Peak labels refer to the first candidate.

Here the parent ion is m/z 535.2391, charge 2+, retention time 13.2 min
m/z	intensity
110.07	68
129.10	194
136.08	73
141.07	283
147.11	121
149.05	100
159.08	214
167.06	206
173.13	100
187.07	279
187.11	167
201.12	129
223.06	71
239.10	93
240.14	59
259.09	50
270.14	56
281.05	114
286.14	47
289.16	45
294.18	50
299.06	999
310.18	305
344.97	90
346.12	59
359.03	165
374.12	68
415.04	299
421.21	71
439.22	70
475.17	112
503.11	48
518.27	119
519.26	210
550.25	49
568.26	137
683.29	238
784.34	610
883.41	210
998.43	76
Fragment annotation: 147.11 is y1 +K, 310.18 is y2 +Y, 439.22 is y3 +E, 568.26 is y4 +E, 683.29 is y5 +D, 784.34 is y6 +T, 883.41 is y7 +V, 998.43 is y8 +D, 187.07 is b2 +AD, 286.14 is b3 +V, 129.10 is y1-H2O, 421.21 is y3-H2O, 550.25 is y4-H2O, 159.08 is a2, 346.12 is int(TDE), 374.12 is int(DEE), 475.17 is int(TDEE), 136.08 is immonium Y
Peptide: ADVTDEEYK
Probability: 99%
Alternatives: none found
Theoretical neutral mass: 1068.4611 Da
Error: +2.3 ppm
Cleavages seen: 8 of 8
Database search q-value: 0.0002
Observed mass: 1068.464 Da

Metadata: Enzymatic digestion was performed using trypsin. The mass spectrometer used was Q Exactive, with HCD as the fragmentation method.